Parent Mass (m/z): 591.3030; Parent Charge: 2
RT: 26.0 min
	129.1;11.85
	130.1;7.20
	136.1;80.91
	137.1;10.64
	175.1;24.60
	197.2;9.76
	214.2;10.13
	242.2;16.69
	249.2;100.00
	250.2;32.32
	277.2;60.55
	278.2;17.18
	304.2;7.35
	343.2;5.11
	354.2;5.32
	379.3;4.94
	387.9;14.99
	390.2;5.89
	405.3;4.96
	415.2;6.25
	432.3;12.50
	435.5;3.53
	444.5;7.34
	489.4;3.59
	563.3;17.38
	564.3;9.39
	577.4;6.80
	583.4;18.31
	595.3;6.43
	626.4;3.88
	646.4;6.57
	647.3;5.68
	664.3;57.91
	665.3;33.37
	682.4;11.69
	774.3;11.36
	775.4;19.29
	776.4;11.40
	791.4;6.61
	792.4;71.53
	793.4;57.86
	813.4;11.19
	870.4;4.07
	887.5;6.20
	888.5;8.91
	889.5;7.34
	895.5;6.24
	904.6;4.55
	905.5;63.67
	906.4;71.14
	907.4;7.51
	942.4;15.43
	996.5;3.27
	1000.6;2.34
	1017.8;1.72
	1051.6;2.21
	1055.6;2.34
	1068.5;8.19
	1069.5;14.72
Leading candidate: LYIQTMQER [99%]
PTMs: none
Molecular formula: C51H84N14O16S
Explained intensity: 56%
Bonds covered: 8 of 8
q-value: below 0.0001
Protein match: Rho guanine nucleotide exchange factor 12 (Arhgef12, Q8R4H2)
Residues: 463-471
Species: Mus musculus
Precursor neutral mass: 1180.591 Da
Order not shown by the fragments: none
Assigned peaks: 249.2 -> a2, 136.1 -> Imm-Y, 792.4 -> y6, 905.5 -> y7, 277.2 -> b2, 664.3 -> y5, 175.1 -> y1, 775.4 -> y6-NH3, 563.3 -> y4, 387.9 -> y6-H2O^2+, 432.3 -> y3, 776.4 -> y6-NH3 M+1, 774.3 -> y6-H2O, 888.5 -> y7-NH3, 1068.5 -> y8, 304.2 -> y2, 646.4 -> y5-H2O, 415.2 -> y3-NH3, 887.5 -> y7-H2O, 390.2 -> b3, 1051.6 -> y8-NH3

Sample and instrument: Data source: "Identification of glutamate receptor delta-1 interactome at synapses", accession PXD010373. The specimen is from Mus musculus. The study maps proteins that bind the glutamate receptor delta-1 (GluD1) at developing synapses, to explain how it organises inhibitory synapses. GluD1 was immunoprecipitated from synaptic membrane fractions of postnatal day 15 mouse brains in three independent replicates, each compared with a control pull-down using total rabbit IgG. Cleavage enzyme: trypsin. Precursors were fragmented using HCD; instrument: Orbitrap Fusion Lumos. Fragments were measured at unit resolution, so match them within 0.5 m/z.